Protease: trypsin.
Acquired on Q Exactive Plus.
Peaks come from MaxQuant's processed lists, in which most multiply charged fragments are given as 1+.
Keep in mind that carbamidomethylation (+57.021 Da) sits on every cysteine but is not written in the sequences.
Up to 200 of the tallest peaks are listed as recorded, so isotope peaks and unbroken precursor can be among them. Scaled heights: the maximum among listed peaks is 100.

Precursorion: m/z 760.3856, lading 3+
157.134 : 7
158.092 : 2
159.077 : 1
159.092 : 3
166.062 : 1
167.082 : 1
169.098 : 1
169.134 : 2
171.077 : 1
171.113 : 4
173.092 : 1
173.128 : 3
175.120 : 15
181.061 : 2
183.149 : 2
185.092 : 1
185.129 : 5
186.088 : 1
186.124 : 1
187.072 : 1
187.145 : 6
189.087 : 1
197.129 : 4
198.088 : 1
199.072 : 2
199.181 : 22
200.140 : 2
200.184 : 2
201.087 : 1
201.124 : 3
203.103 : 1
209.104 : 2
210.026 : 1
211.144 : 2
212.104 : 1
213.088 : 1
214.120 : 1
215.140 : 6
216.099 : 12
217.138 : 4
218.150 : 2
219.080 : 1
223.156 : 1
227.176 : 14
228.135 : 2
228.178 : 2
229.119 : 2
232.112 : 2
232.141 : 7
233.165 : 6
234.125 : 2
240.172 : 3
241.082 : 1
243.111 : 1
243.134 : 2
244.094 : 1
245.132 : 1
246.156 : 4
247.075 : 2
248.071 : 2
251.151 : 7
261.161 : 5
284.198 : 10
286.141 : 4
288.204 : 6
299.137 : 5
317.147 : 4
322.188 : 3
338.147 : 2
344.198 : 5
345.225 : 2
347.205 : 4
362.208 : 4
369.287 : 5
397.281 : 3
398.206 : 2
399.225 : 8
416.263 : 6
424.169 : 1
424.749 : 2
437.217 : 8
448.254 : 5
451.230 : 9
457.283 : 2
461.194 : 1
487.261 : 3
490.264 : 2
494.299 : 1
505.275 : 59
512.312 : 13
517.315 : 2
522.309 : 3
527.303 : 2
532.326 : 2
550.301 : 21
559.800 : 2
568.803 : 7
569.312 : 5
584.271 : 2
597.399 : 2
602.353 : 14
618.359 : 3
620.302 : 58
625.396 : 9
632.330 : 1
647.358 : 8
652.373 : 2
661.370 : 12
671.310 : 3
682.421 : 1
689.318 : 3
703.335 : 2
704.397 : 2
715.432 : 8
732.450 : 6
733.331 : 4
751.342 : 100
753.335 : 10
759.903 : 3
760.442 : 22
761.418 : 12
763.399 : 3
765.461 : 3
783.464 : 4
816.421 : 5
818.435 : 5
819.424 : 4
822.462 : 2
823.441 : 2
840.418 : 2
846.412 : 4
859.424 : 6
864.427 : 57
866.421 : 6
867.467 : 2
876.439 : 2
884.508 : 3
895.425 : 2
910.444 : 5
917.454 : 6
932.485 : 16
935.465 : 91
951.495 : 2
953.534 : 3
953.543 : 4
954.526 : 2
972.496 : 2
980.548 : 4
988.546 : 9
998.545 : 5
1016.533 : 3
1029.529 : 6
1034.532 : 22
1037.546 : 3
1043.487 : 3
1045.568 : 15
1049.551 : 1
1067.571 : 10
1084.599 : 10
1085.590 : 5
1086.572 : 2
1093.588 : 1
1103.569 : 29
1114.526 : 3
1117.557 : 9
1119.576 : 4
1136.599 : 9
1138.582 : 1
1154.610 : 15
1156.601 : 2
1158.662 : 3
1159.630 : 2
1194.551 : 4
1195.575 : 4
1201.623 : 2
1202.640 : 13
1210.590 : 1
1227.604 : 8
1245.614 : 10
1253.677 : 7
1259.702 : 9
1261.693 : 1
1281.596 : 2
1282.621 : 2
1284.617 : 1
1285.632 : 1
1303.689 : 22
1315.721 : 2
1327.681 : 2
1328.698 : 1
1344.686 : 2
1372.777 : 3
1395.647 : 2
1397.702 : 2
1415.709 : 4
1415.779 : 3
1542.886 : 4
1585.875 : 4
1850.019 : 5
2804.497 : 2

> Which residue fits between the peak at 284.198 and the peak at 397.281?
The separation is 113.083, consistent with leucine or isoleucine (L/I) at residue mass 113.084.

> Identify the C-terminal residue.
Residue: arginine (R).

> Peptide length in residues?
It contains 22 residues.

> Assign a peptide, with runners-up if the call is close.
{"IIGIDLGTTNSCVAIMDGTTAR": 0.99}

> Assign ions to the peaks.
- internal AI-CO, 157.134
- y1-NH3, 158.092
- internal GT, 159.077
- internal IG, 171.113
- internal TA, 173.092
- y1, 175.120
- internal TT-H2O, 185.092
- internal AI, 185.129
- internal TN-H2O, 198.088
- a2, 199.181
- a2 13C, 200.184
- internal ID-CO, 201.124
- internal TT, 203.103
- internal TN, 216.099
- internal IM-CO, 217.138
- internal MD-CO, 219.080
- b2, 227.176
- b2 13C, 228.178
- internal ID, 229.119
- internal IM, 245.132
- y2, 246.156
- internal MD, 247.075
- internal SC, 248.071
- b3, 284.198
- internal GID, 286.141
- internal TTN-H2O, 299.137
- internal TTN, 317.147
- y3, 347.205
- a4, 369.287
- b4, 397.281
- internal IGID, 399.225
- y4, 448.254
- y5-H2O, 487.261
- b5-H2O, 494.299
- y5, 505.275
- b5, 512.312
- a6, 597.399
- y6, 620.302
- b6, 625.396
- b7, 682.421
- y13-H2O++, 689.318
- y7-H2O, 733.331
- y7, 751.342
- b8-H2O, 765.461
- b8, 783.464
- y8-H2O, 846.412
- y8, 864.427
- b9, 884.508
- y9-H2O, 917.454
- y9, 935.465
- b10-H2O, 980.548
- y10, 1034.532
- b11-H2O, 1067.571
- b12-H2O, 1227.604
- b12, 1245.614
- y12, 1281.596
- b13, 1344.686
- y13, 1395.647
- b14-H2O, 1397.702

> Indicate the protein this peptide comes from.
Chaperone protein DnaK (dnaK, A0A156Q0I9), residues 4 to 25 (not unique: other genes encoding it, 1).

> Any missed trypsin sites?
No missed sites.